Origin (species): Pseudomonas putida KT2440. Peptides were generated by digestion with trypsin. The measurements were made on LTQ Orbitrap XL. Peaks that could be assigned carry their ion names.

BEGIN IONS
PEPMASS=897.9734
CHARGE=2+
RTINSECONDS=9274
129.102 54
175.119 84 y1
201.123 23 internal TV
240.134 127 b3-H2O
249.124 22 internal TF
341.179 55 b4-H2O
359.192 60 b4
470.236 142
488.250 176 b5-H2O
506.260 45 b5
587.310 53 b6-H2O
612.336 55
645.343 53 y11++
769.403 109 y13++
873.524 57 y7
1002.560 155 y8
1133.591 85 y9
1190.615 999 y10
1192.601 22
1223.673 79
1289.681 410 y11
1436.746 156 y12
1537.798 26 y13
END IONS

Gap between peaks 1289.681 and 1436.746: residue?
The peaks are 147.065 apart, matching phenylalanine (F) with residue mass 147.068.

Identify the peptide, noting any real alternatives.
GTVTFVGMEENITIKR 99%